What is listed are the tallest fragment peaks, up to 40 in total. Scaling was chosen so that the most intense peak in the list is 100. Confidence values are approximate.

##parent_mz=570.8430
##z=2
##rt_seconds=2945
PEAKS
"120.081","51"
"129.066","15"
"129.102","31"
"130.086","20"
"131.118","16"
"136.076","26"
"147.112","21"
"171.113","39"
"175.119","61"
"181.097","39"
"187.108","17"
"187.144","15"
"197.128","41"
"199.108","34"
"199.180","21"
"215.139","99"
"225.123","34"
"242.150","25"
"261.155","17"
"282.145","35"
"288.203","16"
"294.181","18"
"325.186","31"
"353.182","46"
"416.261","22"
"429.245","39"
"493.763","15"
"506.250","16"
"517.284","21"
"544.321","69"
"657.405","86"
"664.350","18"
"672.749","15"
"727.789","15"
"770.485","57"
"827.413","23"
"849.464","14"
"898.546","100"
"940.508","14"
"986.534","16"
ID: EIGALLQQLR
Est. probability: 0.99
Modifications: none
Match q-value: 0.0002
Protein match: CCA tRNA nucleotidyltransferase 1, mitochondrial (TRNT1, Q96Q11)
Protein positions: 403-412
Organism: Homo sapiens
Measured neutral mass: 1139.671 Da
Peak assignments:
129.066,int GA
171.113,int IG
175.119,y1+
215.139,a2+
225.123,b2-H2O+
242.150,int LQ
282.145,b3-H2O+
288.203,y2+
353.182,b4-H2O+
416.261,y3+
544.321,y4+
657.405,y5+
770.485,y6+
898.546,y8+

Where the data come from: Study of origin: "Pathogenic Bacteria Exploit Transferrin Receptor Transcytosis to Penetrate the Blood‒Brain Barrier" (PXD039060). Sample origin: Homo sapiens. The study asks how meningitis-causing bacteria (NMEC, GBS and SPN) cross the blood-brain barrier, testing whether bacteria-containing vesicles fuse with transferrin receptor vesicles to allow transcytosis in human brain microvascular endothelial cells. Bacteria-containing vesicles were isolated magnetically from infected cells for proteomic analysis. Experimental condition: strain: HBMEC (human brain microvascular endothelial cells). Cleaved with trypsin. Tandem mass spectra were obtained on Q Exactive HF by means of HCD fragmentation.